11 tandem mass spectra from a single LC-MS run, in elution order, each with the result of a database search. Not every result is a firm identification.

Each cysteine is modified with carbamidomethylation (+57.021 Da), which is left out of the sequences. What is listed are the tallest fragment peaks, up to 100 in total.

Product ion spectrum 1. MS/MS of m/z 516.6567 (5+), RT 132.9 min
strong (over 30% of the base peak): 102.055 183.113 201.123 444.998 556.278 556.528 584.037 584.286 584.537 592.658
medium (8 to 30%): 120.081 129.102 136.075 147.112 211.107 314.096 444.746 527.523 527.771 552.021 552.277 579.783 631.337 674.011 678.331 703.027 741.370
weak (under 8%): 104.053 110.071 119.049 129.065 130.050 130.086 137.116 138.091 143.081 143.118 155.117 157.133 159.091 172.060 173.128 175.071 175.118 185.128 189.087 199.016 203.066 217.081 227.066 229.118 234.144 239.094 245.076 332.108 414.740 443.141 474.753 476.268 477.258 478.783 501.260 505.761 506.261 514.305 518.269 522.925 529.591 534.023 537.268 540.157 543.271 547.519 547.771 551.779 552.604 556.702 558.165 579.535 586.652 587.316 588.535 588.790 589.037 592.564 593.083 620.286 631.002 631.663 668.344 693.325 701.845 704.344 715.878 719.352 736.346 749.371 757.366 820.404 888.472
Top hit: EVEN[+0.9840]SEDPKFREAVKAASDELSK
P(correct): 90%
Not ruled out: EVENSEDPKFREAVKAASDELSK with an M+1 precursor, probability 10%
Either deamidation, or the instrument picked a heavier isotope.
Annotated peaks, taking the likeliest candidate: a1 (102.055); immonium F (120.081); y1-H2O (129.102); y1-NH3 (130.086); y1 (147.112); a2 (201.123); b2-H2O (211.107); b2 (229.118); y2 (234.144); int(EN[+0.9840]S-H2O) (314.096); int(EN[+0.9840]S) (332.108); y9 2+ (474.753); y4 (476.268); y16 3+ (592.658); y17 3+ (631.002); y17 3+ iso1 (631.337); y18 3+ (674.011); y6 (678.331); y19 3+ (703.027); y20 3+ (741.370); y7 (749.371); y8 (820.404)

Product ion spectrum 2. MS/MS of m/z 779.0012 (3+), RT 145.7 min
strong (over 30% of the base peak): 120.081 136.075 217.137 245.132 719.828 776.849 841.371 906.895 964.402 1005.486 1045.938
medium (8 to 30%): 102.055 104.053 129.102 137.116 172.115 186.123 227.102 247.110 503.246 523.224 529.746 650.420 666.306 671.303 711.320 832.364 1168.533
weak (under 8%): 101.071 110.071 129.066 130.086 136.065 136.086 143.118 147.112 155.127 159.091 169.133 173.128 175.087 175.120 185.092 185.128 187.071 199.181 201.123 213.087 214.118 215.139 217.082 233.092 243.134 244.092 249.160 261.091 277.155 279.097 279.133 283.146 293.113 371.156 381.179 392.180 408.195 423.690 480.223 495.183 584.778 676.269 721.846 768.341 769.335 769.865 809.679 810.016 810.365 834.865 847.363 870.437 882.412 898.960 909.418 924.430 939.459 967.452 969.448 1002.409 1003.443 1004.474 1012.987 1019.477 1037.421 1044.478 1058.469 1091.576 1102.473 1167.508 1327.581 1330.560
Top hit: MLYDMENPPADEYFGRCAR
P(correct): 99%
Annotated peaks: immonium E (102.055); immonium M (104.053); immonium F (120.081); immonium Y (136.075); y1 (175.120); int(AD) (187.071); a2 (217.137); int(EN) (244.092); b2 (245.132); int(LY-CO) (249.160); int(ME) (261.091); int(LY) (277.155); int(YD) (279.097); int(EY) (293.113); int(PPAD) (381.179); int(LYD) (392.180); b3 (408.195); b4 (523.224); y8 2+ (529.746); y11 2+ (671.303); y12-NH3 2+ (711.320); y12 2+ (719.828); y13-NH3 2+ (768.341); y13 2+ (776.849); y14-H2O 2+ (832.364); y14 2+ (841.371); y15 2+ (906.895); y16 2+ (964.402); y17-NH3 2+ (1037.421); y17 2+ (1045.938); y8 (1058.469); y18 2+ (1102.473)

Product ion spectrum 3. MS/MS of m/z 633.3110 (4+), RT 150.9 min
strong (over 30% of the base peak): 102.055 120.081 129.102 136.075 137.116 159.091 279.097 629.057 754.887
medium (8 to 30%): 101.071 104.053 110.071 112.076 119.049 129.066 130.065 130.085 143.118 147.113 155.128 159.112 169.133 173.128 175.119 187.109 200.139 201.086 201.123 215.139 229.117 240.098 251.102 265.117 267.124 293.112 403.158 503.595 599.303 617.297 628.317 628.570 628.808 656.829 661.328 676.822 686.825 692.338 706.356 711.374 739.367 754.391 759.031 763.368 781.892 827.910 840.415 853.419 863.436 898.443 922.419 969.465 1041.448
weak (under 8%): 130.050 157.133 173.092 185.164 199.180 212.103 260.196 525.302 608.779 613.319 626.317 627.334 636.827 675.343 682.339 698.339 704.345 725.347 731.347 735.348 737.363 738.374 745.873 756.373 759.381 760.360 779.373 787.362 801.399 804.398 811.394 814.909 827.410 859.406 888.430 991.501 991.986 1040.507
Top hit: QQYESVAAKN[+0.9840]LQEAEEWYKSK
P(correct): 75%
Not ruled out: QQYESVAAKNLQ[+0.9840]EAEEWYKSK, probability 25%
Same sequence; the site is what is uncertain.
Annotated peaks, taking the likeliest candidate: a1 (101.071); immonium E (102.055); y1-H2O (129.102); y1-NH3 (130.085); immonium Y (136.075); y1 (147.113); immonium W (159.091); b2-NH3 (240.098); b3-NH3 (403.158); y4 (525.302); y15 3+ (599.303); b11 2+ (617.297); precursor-H2O 4+ (628.808); precursor-NH3 4+ (629.057); y17 3+ (661.328); y18 3+ (704.345); y5 (711.374); b13 2+ (745.873); y12 2+ (763.368); y20 3+ (801.399); y13 2+ (827.410); y13 2+ iso1 (827.910); y6 (840.415); b8-H2O (859.406); y15 2+ (898.443); y7 (969.465); y17 2+ (991.501); y8 (1040.507)

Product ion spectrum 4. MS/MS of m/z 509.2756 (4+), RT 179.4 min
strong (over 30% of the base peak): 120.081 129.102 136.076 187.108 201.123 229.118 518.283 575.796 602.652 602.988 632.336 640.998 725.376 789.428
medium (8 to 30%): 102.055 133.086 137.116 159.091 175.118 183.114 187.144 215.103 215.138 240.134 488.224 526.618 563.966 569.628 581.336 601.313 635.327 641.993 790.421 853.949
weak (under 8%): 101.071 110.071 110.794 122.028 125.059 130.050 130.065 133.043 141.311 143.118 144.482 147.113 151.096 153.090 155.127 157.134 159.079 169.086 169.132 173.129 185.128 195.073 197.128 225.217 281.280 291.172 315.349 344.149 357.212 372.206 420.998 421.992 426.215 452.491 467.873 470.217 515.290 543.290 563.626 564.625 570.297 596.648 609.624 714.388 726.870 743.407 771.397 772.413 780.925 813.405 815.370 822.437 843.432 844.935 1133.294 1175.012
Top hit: LDVEKWIDGRLEELYR
P(correct): 99%
Annotated peaks: immonium E (102.055); immonium Y (136.076); immonium W (159.091); y1 (175.118); int(DV-CO) (187.108); a2 (201.123); int(DV) (215.103); b2 (229.118); int(VEK) (357.212); y8 2+ (518.283); y12 3+ (526.618); int(VEKW) (543.290); y13 3+ (569.628); y9 2+ (575.796); y14 3+ (602.652); y14 3+ iso1 (602.988); y10 2+ (632.336); y15 3+ (640.998); y11 2+ (725.376); a6 (743.407); b6 (771.397); y12 2+ (789.428); y6 (822.437); y13-H2O 2+ (844.935); y13 2+ (853.949)

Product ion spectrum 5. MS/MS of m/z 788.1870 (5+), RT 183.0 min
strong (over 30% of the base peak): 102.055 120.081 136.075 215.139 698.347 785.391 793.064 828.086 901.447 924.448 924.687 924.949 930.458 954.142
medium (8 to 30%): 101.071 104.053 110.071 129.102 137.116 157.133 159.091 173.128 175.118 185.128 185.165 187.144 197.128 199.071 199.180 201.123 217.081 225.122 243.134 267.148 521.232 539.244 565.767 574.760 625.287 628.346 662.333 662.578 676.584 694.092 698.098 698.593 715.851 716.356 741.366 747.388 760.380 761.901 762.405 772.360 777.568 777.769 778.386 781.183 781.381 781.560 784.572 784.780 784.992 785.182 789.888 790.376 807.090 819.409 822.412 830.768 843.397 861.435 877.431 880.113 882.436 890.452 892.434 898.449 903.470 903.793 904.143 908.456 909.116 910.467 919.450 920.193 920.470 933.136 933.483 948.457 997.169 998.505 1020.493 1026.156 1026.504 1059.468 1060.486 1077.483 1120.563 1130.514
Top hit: ELEDRFASEASGYQDNIARLEEEIRHLKDEM[+15.9949]AR
P(correct): 90%
Annotated peaks: immonium Q (101.071); a1 (102.055); immonium M (104.053); immonium H (110.071); immonium F (120.081); immonium Y (136.075); int(IA-CO) (157.133); y1 (175.118); int(IA) (185.128); int(SE-H2O) (199.071); a2 (215.139); int(SE) (217.081); b2-H2O (225.122); b2 (243.134); b9 2+ (539.244); b10-H2O 2+ (565.767); b10 2+ (574.760); b5-H2O (625.287); b6-H2O (772.360); precursor-H2O 5+ (784.572); precursor-NH3 5+ (784.780); y19 3+ (785.391); b6 (790.376); y20 3+ (828.086); b7-H2O (843.397); y21 3+ (882.436); y22 3+ (901.447); y23 3+ (930.458); b8 (948.457); y24 3+ (954.142); y25 3+ (997.169); b26 3+ (1020.493); y26 3+ (1026.156); b9-H2O (1059.468); b9 (1077.483); b10-H2O (1130.514)

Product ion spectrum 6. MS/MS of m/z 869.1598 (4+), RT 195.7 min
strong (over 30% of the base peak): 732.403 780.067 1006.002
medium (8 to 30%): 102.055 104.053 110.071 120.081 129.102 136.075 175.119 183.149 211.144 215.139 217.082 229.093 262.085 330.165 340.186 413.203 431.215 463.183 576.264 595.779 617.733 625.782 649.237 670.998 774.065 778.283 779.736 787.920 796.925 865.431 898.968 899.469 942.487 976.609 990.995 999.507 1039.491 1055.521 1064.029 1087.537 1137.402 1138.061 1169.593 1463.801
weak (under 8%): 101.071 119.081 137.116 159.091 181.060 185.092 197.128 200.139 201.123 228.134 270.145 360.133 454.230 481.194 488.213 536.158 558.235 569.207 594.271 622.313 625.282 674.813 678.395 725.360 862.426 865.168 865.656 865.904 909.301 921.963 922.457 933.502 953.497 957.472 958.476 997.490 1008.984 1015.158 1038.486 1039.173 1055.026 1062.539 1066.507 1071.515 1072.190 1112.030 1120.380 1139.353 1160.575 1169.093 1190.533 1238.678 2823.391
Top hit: NM[+15.9949]NCIEMGGNPLENSGFEPGAFDGLKLNYLR
P(correct): 99%
Annotated peaks: immonium E (102.055); immonium M (104.053); immonium F (120.081); immonium Y (136.075); y1 (175.119); int(GGN) (229.093); b2 (262.085); int(PLE) (340.186); int(MGGN) (360.133); int(NPLE) (454.230); int(PGAFD) (488.213); b4 (536.158); b5 (649.237); y5 (678.395); y13 2+ (732.403); b6 (778.283); y21 3+ (779.736); y21 3+ iso1 (780.067); y14-H2O 2+ (787.920); y14 2+ (796.925); y16 2+ (898.968); y16 2+ iso1 (899.469); y17 2+ (942.487); y18-NH3 2+ (990.995); y18 2+ (999.507); y19-H2O 2+ (1055.026); y19-NH3 2+ (1055.521); y19 2+ (1064.029); y29 3+ (1071.515); b10-NH3 (1120.380); b10 (1137.402); y21-NH3 2+ (1160.575); y21 2+ (1169.093); y21 2+ iso1 (1169.593); y10 (1238.678); y13 (1463.801)

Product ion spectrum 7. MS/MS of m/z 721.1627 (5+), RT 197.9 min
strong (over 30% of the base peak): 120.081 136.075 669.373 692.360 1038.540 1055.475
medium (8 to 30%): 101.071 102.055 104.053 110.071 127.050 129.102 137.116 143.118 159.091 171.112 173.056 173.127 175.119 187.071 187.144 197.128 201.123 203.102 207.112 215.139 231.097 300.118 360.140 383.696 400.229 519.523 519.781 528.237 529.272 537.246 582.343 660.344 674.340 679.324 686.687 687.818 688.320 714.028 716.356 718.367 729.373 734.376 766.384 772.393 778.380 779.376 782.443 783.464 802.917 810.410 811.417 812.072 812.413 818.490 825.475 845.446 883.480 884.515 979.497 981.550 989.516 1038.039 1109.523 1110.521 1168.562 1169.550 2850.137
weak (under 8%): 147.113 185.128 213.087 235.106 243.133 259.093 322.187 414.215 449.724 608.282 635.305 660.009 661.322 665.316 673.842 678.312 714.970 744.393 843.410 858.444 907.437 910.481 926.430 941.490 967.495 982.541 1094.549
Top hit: GDSSIRYFEITEEPPYIHFLNTFTSKEPQR
P(correct): 99%
Annotated peaks: immonium Q (101.071); immonium E (102.055); immonium H (110.071); immonium F (120.081); immonium Y (136.075); b2 (173.056); y1 (175.119); int(TEE) (360.140); y3 (400.229); y7-H2O 2+ (414.215); b9 2+ (528.237); y4 (529.272); b11 2+ (635.305); y16 3+ (660.009); y16 3+ iso1 (660.344); y17 3+ (692.360); y12 2+ (734.376); y6 (744.393); y19 3+ (778.380); b7 (779.376); y13 2+ (802.917); y20 3+ (812.072); y20 3+ iso1 (812.413); y7 (845.446); b8 (926.430); y16 2+ (989.516); y17 2+ (1038.039); y17 2+ iso1 (1038.540); b9 (1055.475); b10 (1168.562)

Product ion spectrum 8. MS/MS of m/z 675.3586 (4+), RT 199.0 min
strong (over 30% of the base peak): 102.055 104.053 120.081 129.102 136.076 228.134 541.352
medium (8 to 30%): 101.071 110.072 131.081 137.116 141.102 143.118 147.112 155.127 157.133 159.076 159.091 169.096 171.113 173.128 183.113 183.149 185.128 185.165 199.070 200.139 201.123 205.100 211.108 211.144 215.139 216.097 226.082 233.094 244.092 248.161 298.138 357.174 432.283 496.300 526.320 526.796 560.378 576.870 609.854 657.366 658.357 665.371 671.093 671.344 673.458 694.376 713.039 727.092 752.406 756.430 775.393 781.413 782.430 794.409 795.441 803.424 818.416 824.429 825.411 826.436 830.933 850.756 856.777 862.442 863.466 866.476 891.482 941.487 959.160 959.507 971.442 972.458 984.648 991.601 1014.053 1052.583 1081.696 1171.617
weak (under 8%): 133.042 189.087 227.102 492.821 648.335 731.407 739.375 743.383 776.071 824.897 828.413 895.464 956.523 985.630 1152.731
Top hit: INESTQNWHQLENIGNFIKAITK
P(correct): 99%
Annotated peaks: immonium Q (101.071); immonium E (102.055); immonium H (110.072); immonium F (120.081); y1-H2O (129.102); y1 (147.112); immonium W (159.091); a2 (200.139); b2-NH3 (211.108); b2 (228.134); y2 (248.161); b3 (357.174); y4 (432.283); y9 2+ (496.300); y5 (560.378); y12-H2O 2+ (665.371); precursor-NH3 4+ (671.093); precursor-NH3 4+ iso1 (671.344); y6 (673.458); y19 3+ (752.406); y20 3+ (781.413); y21 3+ (824.429); y22 3+ (862.442); y16 2+ (956.523); y9 (991.601); y20 2+ (1171.617)

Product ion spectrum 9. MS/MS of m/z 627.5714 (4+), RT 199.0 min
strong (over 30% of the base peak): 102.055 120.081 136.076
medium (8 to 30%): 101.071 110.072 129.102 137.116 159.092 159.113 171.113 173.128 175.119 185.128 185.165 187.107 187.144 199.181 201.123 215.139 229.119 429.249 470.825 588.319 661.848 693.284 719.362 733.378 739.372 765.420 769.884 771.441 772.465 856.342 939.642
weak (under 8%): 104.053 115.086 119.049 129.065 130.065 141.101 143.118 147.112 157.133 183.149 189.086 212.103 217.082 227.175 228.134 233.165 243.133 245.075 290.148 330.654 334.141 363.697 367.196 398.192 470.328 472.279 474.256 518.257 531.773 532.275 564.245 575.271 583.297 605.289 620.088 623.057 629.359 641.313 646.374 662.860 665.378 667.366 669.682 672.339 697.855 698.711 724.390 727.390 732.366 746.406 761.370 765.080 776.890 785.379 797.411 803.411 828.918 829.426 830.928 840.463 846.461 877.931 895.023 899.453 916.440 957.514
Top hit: LNEHFLNTTDFLDTIKSN[+0.9840]LDR
P(correct): 99%
Annotated peaks: immonium E (102.055); immonium H (110.072); immonium F (120.081); y1 (175.119); b2 (228.134); y2 (290.148); y6 2+ (367.196); y8 2+ (474.256); y4 (518.257); y9 2+ (531.773); y9 2+ iso1 (532.275); y10 2+ (588.319); y5 (605.289); precursor-H2O 4+ (623.057); b5 (641.313); y11 2+ (661.848); y12 2+ (719.362); y6 (733.378); y13-NH3 2+ (761.370); y13 2+ (769.884); y7-NH3 (829.426); y7 (846.461)

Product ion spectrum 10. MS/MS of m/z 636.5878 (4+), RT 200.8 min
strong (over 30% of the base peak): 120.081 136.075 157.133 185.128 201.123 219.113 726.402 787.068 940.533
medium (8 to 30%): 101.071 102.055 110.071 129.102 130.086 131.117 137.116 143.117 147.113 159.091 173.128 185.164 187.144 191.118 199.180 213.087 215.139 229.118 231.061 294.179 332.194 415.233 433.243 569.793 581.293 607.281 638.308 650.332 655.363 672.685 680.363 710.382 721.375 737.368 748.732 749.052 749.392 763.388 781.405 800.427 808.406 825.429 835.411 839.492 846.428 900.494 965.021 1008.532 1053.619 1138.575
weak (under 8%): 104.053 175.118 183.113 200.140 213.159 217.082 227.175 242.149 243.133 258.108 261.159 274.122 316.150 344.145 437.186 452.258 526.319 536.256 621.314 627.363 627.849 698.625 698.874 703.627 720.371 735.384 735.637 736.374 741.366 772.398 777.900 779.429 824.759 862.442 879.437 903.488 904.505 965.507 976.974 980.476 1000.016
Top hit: ALDDISESIKELQFYRNNIFK
P(correct): 99%
Annotated peaks: immonium Q (101.071); immonium E (102.055); immonium F (120.081); y1-H2O (129.102); y1-NH3 (130.086); immonium Y (136.075); y1 (147.113); a2 (157.133); b2 (185.128); y4 2+ (261.159); y2 (294.179); int(DIS) (316.150); int(LDD) (344.145); y16 3+ (672.685); y17 3+ (710.382); y11 2+ (736.374); y18 3+ (748.732); y19 3+ (787.068); y12 2+ (800.427); y20 3+ (824.759); y14 2+ (900.494); y15 2+ (965.021); y16-NH3 2+ (1000.016); y16 2+ (1008.532)

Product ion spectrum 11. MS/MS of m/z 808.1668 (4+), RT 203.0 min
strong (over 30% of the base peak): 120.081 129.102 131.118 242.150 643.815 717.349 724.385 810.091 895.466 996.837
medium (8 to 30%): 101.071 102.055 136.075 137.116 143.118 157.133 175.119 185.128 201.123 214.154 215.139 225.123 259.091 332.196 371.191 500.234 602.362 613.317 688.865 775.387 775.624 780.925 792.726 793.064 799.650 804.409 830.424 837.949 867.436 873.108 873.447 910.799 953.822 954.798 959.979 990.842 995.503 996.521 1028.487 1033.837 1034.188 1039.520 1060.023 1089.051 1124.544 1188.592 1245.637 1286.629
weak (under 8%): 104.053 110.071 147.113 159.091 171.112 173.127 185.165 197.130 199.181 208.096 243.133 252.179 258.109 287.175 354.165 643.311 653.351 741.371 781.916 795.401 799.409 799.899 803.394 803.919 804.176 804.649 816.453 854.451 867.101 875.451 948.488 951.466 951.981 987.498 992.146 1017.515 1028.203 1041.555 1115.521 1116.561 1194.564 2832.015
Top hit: LQEEIQLKEEAEN[+0.9840]NLAAFRADVDAATLAR
P(correct): 95%
Annotated peaks: immonium Q (101.071); immonium E (102.055); immonium F (120.081); int(LA-CO) (157.133); y1 (175.119); int(LA) (185.128); int(TL-H2O) (197.130); a2 (214.154); int(TL) (215.139); b2-NH3 (225.123); b2 (242.150); int(EI) (243.133); int(QE) (258.109); int(EE) (259.091); b3-NH3 (354.165); b3 (371.191); b4 (500.234); y6 (602.362); b5 (613.317); y12 2+ (653.351); y13 2+ (688.865); y14 2+ (724.385); b6 (741.371); y15 2+ (780.925); y22 3+ (792.726); y22 3+ iso1 (793.064); y8 (816.453); y23 3+ (830.424); y16 2+ (837.949); y24 3+ (873.108); y24 3+ iso1 (873.447); y17 2+ (895.466); y25 3+ (910.799); y18-NH3 2+ (951.466); y26 3+ (953.822); y18 2+ (959.979); y19 2+ (995.503); y27 3+ (996.837); y28 3+ (1039.520); y20 2+ (1060.023); y21 2+ (1124.544); y22 2+ (1188.592)

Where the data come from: In terms of species, the sample is from Homo sapiens. Sample conditions: material: prostate tissue (FFPE radical prostatectomy); extract: whole cell protein extract, SAX fractionated; method: Super-SILAC spike-in reference, Q Exactive. Protein cleavage by trypsin. The experiment used HCD for fragmentation.